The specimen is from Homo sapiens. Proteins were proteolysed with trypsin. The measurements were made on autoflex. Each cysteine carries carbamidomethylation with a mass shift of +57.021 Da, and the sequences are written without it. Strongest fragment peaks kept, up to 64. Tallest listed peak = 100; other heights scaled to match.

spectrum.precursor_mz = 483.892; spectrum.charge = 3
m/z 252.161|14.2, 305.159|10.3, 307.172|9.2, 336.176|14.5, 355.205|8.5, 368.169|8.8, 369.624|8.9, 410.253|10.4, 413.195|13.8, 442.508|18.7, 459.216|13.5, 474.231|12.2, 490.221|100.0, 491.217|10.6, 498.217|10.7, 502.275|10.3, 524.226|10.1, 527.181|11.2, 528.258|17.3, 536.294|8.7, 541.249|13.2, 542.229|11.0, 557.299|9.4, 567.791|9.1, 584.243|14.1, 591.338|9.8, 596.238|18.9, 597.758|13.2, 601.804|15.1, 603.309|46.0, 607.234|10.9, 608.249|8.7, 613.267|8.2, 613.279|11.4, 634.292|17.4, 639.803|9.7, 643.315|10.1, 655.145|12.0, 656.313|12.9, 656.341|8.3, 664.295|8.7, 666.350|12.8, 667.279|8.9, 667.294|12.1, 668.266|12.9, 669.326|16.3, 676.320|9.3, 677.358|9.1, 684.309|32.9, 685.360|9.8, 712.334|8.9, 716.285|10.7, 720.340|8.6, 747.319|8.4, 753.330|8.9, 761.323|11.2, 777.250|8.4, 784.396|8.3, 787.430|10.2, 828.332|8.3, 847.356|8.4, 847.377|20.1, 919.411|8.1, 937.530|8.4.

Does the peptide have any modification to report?
No, nothing to report.

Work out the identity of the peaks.
413.20	b3
490.22	y4
524.23	b4-H2O
542.23	b4
596.24	b5-NH3
603.31	y5
613.27	b5
656.31	a6
667.28	b6-NH3
684.31	b6
847.38	b7

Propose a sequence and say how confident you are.
QFHEAAYLADER 99%

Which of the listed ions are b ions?
b3, b4, b5, b6 and b7.

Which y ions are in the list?
y4 and y5.

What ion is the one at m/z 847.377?
At m/z 847.377 the ion is b7, which denotes the first 7 residues (QFHEAAY), charge 1+.

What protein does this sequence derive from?
Anion exchange protein 2 (SLC4A2, P04920), residues 584 to 595.